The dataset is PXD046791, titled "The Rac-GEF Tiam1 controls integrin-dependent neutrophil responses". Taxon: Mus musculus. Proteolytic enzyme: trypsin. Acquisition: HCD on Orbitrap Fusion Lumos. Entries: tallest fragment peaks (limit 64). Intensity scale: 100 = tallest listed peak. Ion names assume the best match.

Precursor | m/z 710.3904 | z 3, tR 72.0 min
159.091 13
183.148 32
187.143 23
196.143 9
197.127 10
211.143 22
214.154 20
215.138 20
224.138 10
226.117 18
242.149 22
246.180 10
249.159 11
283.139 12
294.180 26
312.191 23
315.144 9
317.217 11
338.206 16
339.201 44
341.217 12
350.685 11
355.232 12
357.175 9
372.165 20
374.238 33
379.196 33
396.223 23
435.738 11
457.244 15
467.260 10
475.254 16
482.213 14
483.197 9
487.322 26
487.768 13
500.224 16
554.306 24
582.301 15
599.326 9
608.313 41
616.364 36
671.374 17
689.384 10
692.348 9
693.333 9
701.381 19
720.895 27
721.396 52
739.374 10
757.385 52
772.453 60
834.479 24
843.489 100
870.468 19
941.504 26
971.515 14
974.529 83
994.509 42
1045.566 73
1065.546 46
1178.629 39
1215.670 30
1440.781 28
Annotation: 843.49 (y8), 974.53 (y9), 1045.57 (y10), 772.45 (y7), 616.36 (y6), 374.24 (y4), 183.15 (PI-CO internal), 1215.67 (y12), 1440.78 (y14), 720.90 (y14²⁺), 487.32 (y5), 294.18 (b3-H2O), 312.19 (b3), 187.14 (a2), 396.22 (PQGL internal), 211.14 (PI internal), 242.15 (GLA internal), 215.14 (b2), 226.12 (PQ internal), 671.37 (b6-H2O), 475.25 (PITY internal), 971.52 (b9), 487.77 (y9²⁺), 341.22 (IGAV internal), 283.14 (PQG internal), 317.22 (y3), 197.13 (b2-H2O), 246.18 (y2), 689.38 (b6), 467.26 (PQGLA internal), 357.18 (AK[Formyl]E internal)
Suggested sequence: LTPITYPQGLAMAK[Formyl]EIGAVK - probable, 90%
Mods: formylation on K14; Theoretical neutral mass: 2128.1602 Da; Mass error: -5.1 ppm; Bond coverage: 14 of 19; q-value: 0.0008; Stretches of unproven order: L1-T2, I4-Y6, P7-Q8, V19-K20